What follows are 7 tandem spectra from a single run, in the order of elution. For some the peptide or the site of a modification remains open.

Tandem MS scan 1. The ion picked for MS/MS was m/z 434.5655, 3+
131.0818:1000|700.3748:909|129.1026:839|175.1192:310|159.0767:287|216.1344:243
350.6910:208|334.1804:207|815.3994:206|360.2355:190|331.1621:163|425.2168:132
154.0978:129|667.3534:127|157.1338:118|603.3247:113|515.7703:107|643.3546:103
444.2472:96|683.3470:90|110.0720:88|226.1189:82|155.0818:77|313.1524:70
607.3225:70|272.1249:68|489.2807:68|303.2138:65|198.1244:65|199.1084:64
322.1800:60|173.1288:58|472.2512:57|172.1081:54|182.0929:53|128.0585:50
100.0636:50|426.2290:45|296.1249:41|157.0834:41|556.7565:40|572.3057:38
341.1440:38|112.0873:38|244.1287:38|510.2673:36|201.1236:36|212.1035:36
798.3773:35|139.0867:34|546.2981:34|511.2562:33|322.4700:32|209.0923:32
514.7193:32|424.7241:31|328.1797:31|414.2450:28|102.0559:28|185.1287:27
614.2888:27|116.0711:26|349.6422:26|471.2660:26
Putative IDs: none found

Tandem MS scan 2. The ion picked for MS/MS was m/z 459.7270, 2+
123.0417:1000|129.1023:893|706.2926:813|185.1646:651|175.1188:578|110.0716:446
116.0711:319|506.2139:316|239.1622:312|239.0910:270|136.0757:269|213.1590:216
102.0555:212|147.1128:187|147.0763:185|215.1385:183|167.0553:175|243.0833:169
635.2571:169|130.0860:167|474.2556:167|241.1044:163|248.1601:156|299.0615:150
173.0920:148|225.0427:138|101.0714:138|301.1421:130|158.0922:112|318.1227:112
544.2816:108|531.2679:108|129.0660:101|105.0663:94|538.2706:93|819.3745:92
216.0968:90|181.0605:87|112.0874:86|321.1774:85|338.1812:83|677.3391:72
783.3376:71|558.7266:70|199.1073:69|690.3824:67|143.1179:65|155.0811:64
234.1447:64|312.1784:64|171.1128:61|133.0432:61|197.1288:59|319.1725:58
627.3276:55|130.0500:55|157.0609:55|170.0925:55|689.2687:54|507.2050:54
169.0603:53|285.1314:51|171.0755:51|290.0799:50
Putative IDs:
1. VIAEGNC[Carbamidomethyl]R: 0.90
Share of listed intensity explained: 31%; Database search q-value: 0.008
Interpreted peaks:
ion	m/z
y6+	706.2926
a2+	185.1646
y1+	175.1188
y4+	506.2139
b2+	213.1590
Imm-E	102.0555
y5+	635.2571
y1-NH3+	158.0922
y2-NH3+	318.1227
y7+	819.3745
Imm-R-NH3	112.0874
Imm-C(cam)	133.0432
y6-NH3+	689.2687

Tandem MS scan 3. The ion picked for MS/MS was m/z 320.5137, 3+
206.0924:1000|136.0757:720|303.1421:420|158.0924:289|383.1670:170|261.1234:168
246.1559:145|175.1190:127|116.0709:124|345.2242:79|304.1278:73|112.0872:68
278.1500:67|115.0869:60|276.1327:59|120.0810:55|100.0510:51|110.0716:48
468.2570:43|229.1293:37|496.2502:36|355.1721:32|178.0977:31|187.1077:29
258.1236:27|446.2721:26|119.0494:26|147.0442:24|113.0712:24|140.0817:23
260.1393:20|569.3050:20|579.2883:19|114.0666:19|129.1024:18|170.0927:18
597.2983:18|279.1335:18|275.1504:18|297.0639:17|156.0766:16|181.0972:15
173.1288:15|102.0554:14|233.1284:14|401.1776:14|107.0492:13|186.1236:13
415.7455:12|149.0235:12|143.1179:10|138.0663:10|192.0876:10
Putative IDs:
1. REDITGLR: 0.70
2. something unlisted: 0.30
Interpreted peaks:
ion	m/z
y1-NH3+	158.0924
b3-H2O+	383.1670
y1+	175.1190
y3+	345.2242
Imm-R-NH3	112.0872
b4-H2O+	496.2502
y4+	446.2721
b5-H2O+	597.2983
Imm-E	102.0554
b3+	401.1776
b3-H2O++	192.0876

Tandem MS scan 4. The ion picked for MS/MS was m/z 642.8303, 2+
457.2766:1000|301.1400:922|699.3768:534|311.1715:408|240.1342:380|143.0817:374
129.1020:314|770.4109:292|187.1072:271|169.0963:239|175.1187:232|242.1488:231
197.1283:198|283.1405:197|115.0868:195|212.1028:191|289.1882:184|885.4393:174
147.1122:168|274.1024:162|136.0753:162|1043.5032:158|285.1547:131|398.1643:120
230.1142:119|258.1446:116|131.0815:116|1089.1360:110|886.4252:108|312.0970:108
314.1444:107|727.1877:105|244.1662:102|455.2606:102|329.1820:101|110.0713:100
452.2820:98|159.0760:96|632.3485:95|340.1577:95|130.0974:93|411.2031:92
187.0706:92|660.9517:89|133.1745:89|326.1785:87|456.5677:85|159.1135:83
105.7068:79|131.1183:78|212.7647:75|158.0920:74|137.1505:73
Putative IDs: unidentified

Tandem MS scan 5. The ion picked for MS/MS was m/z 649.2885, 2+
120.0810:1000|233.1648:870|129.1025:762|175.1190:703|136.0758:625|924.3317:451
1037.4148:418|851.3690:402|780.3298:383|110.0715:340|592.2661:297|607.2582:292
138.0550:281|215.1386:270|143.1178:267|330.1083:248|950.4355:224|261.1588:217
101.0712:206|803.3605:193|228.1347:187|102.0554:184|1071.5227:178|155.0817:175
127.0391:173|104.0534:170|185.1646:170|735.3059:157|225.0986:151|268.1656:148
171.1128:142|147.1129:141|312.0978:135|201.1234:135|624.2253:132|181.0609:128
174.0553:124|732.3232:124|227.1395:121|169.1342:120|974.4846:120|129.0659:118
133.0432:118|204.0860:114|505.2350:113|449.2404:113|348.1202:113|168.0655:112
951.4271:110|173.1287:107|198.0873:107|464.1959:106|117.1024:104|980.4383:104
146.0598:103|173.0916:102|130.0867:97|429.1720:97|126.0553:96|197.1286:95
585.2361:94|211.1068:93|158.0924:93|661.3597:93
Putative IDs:
1. FILGNEC[Carbamidomethyl]C[Carbamidomethyl]ER: 0.75
2. something unlisted: 0.25
Interpreted peaks:
ion	m/z
Imm-F	120.0810
a2+	233.1648
y1+	175.1190
y7+	924.3317
y8+	1037.4148
b2+	261.1588
Imm-E	102.0554
y4+	624.2253
Imm-C(cam)	133.0432
y3+	464.1959
y1-NH3+	158.0924

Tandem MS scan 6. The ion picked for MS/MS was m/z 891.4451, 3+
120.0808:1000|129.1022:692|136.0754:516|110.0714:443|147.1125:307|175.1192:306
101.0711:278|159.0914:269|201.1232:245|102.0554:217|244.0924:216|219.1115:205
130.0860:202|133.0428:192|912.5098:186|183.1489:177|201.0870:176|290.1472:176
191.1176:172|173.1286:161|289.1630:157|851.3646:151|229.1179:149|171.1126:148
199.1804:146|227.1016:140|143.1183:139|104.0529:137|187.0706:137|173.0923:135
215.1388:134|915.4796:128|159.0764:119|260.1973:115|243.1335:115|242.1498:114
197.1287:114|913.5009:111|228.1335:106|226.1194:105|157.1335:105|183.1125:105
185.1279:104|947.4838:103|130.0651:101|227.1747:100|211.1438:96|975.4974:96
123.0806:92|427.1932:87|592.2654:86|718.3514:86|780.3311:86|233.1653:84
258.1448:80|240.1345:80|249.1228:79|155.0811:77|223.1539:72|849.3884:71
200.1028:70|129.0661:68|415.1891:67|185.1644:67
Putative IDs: unidentified

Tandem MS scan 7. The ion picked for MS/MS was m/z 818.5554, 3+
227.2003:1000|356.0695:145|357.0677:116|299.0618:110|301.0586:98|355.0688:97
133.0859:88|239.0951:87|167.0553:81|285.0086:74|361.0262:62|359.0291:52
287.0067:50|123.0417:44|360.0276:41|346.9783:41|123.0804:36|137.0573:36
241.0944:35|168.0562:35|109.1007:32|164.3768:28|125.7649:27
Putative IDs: no peptide assigned

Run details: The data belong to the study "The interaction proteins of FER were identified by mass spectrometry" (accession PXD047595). The sample was prepared from Arabidopsis thaliana. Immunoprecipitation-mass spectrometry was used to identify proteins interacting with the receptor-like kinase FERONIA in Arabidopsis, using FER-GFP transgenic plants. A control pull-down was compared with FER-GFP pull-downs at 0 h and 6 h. Sample conditions: genotype: FER-GFP transgenic; treatment: FER-GFP pull-down. Proteins were subjected to digestion with trypsin. MS/MS on Q Exactive Plus, fragmentation by HCD.